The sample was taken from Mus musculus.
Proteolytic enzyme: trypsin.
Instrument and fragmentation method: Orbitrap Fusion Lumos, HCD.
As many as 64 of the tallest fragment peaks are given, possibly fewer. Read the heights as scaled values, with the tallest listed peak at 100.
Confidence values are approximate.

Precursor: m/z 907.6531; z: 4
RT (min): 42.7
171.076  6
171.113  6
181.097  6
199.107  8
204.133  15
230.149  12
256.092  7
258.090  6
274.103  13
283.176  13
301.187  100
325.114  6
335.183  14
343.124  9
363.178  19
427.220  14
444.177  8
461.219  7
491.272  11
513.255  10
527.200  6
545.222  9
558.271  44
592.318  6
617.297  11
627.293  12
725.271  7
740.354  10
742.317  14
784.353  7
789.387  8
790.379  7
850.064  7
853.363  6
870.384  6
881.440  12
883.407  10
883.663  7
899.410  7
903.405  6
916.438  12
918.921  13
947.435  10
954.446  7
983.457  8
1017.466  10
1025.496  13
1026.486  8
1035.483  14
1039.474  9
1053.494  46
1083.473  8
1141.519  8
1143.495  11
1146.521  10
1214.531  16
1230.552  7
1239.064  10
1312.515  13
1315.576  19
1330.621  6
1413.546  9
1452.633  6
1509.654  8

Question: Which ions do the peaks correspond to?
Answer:
| m/z | ion |
|---|---|
| 204.133 | y2 |
| 301.187 | y3 |
| 461.219 | y4 |
| 558.271 | y5 |
| 725.271 | y6 |
| 1312.515 | y11 |
| 1413.546 | y12 |
| 274.103 | b3 |
| 916.438 | b10 |
| 1053.494 | b11 |
| 740.354 | b15++ |
| 918.921 | b19++ |
| 954.446 | b20++ |
| 1039.474 | b22++ |
| 1330.621 | b27++ |
| 283.176 | y3-H2O |
| 627.293 | y6-H3PO4 |
| 742.317 | y7-H3PO4 |
| 870.384 | y8-H3PO4 |
| 983.457 | y9-H3PO4 |
| 1143.495 | y10-H3PO4 |
| 1214.531 | y11-H3PO4 |
| 1315.576 | y12-H3PO4 |
| 1452.633 | y13-H3PO4 |
| 1509.654 | y14-H3PO4 |
| 1083.473 | y21-H3PO4++ |
| 1239.064 | y24-H3PO4++ |
| 256.092 | b3-H2O |
| 343.124 | b4-H2O |
| 444.177 | b5-H2O |
| 545.222 | b6-H2O |
| 899.410 | b10-NH3 |
| 1035.483 | b11-H2O |
| 617.297 | b13-H2O++ |
| 1025.496 | a11 |
| 903.405 | prec-NH3++++ |
| 171.113 | LG internal |
| 181.097 | PT-H2O internal |
| 199.107 | PT internal |
| 230.149 | TK internal |
| 258.090 | PC[Carbamidomethyl] internal |
| 363.178 | PGAH internal |
| 427.220 | PTLD internal |

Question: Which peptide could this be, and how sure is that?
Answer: GDTSTTKPGAHPTLDANGDALGHTAC[Carbamidomethyl]LQDS[Phospho]PC[Carbamidomethyl]PGK
Est. probability: 99%

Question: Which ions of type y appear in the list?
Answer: y2, y3, y4, y5, y6, y11 and y12.